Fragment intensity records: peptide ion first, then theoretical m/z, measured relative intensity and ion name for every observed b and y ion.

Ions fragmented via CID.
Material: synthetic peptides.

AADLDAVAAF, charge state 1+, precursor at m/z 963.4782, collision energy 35
486.219 3 b_5
557.257 6 b_6
656.325 29 b_7
727.362 42 b_8
798.399 100 b_9

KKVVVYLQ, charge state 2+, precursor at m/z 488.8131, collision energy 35
147.076 27 y_1
257.197 5 b_2
260.160 29 y_2
277.705 4 b_5^2+
356.266 10 b_3
415.779 12 b_7^2+
423.224 32 y_3
424.766 9 y_7^2+
455.334 28 b_4
522.292 17 y_4
554.402 68 b_5
621.361 6 y_5
717.466 36 b_6
720.429 4 y_6
830.550 100 b_7
848.524 9 y_7

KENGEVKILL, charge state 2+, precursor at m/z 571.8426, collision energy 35
245.186 23 y_2
258.145 3 b_2
329.164 3 b_6^2+
358.270 3 y_3
372.188 4 b_3
386.252 2 y_7^2+
393.211 1 b_7^2+
429.209 2 b_4
443.274 5 y_8^2+
449.753 50 b_8^2+
486.365 24 y_4
506.295 100 b_9^2+
507.795 8 y_9^2+
558.252 12 b_5
585.433 7 y_5
657.320 32 b_6
714.476 1 y_6
771.497 4 y_7
785.415 38 b_7
885.540 11 y_8
898.499 43 b_8
1011.583 5 b_9
1014.583 13 y_9

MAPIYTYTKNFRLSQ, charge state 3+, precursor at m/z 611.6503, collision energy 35
203.085 2 b_2
710.865 10 y_11^2+
767.407 2 y_12^2+
815.933 100 y_13^2+
851.452 12 y_14^2+

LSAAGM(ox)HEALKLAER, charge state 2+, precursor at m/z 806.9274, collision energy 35
272.160 4 b_3
304.162 8 y_2
342.660 3 b_7^2+
343.198 5 b_4
375.199 31 y_3
400.219 8 b_5
407.182 4 b_8^2+
442.700 4 b_9^2+
465.274 12 y_8^2+
488.283 59 y_4
499.242 8 b_10^2+
533.804 24 y_9^2+
547.254 12 b_6
563.290 7 b_11^2+
607.322 16 y_10^2+
616.378 65 y_5
619.832 22 b_12^2+
635.832 64 y_11^2+
655.350 8 b_13^2+
671.351 34 y_12^2+
684.313 27 b_7
706.869 49 y_13^2+
719.872 8 b_14^2+
729.462 46 y_6
750.385 70 y_14^2+
800.499 81 y_7
813.356 7 b_8
884.393 23 b_9
929.541 74 y_8
997.477 39 b_10
1066.600 100 y_9
1125.572 19 b_11
1213.636 9 y_10
1238.656 11 b_12
1270.657 23 y_11
1309.693 7 b_13
1341.694 8 y_12
1412.731 3 y_13
1438.736 26 b_14

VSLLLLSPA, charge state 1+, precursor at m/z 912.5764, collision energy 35
500.308 1 y_5
526.360 13 b_5
613.392 32 y_6
639.444 33 b_6
726.476 100 y_7
823.529 4 b_8

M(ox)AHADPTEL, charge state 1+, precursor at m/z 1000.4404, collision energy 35
356.139 8 b_3
427.176 15 b_4
459.245 8 y_4
542.203 100 b_5
574.272 8 y_5
639.255 3 b_6
645.309 3 y_6
740.303 10 b_7
782.368 77 y_7
853.405 2 y_8
869.346 62 b_8

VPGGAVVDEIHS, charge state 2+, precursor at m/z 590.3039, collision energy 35
197.128 2 b_2
243.109 4 y_2
356.193 4 y_3
382.208 10 b_5
481.277 10 b_6
485.235 24 y_4
537.783 28 b_11^2+
540.770 100 y_11^2+
600.262 6 y_5
695.372 6 b_8
699.331 16 y_6
798.399 10 y_7
824.415 6 b_9
869.436 2 y_8
926.458 3 y_9
937.499 15 b_10
983.479 15 y_10
1080.532 2 y_11

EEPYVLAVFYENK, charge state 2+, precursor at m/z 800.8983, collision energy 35
259.092 2 b_2
261.156 5 y_2
390.198 4 y_3
519.209 1 b_4
553.262 22 y_4
618.277 11 b_5
671.856 100 y_11^2+
700.330 44 y_5
731.361 11 b_6
870.436 42 y_7
901.467 18 b_8
983.520 48 y_8
1048.535 11 b_9
1082.588 11 y_9
1211.598 4 b_10
1245.651 2 y_10
1340.641 3 b_11
1342.704 23 y_11
1454.684 1 b_12

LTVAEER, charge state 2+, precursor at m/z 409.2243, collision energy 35
175.119 2 y_1
215.139 34 b_2
302.158 17 y_5^2+
304.162 4 y_2
314.207 3 b_3
352.682 2 y_6^2+
385.245 7 b_4
433.204 13 y_3
504.241 40 y_4
514.287 3 b_5
603.310 100 y_5
704.357 8 y_6